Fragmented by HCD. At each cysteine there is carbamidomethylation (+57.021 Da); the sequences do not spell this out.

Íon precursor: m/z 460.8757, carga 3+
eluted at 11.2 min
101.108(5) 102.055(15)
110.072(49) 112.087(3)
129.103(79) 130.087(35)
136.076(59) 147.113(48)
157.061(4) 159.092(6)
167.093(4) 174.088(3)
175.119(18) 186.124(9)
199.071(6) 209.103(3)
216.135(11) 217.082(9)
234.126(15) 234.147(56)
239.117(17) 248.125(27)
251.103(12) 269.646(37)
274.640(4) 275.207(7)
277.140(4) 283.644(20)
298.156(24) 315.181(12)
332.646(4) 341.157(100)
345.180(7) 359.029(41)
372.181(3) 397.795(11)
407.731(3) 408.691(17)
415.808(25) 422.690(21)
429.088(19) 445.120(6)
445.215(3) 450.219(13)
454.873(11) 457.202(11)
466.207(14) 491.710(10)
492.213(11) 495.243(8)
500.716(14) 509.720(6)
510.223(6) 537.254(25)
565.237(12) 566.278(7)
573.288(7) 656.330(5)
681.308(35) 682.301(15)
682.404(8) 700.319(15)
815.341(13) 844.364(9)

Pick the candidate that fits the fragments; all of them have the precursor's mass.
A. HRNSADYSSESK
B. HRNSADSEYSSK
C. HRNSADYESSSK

Candidate A: HRNSADYSSESK.

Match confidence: confident
Ions assigned:
101.11 → imm K
102.06 → imm E
110.07 → imm H
112.09 → imm R-NH3
129.10 → y1-H2O
130.09 → y1-NH3
136.08 → imm Y
147.11 → y1
199.07 → int(SE-H2O)
216.14 → y2-H2O
217.08 → int(SE)
234.15 → y2
239.12 → b4-H2O^2
248.13 → b4^2
251.10 → int(YS)
274.64 → b5-H2O^2
277.14 → b2-NH3
283.64 → b5^2
332.65 → b6-NH3^2
341.16 → b6^2
345.18 → y3-H2O
422.69 → b7^2
450.22 → y4
454.87 → precursor-H2O^3
457.20 → b8-H2O^2
466.21 → b8^2
495.24 → b4
500.72 → b9-H2O^2
509.72 → b9^2
510.22 → b9^2+i
537.25 → y5
565.24 → b10-H2O^2
566.28 → b5
681.31 → b6
682.30 → y6-H2O
700.32 → y6
815.34 → y7
844.36 → b7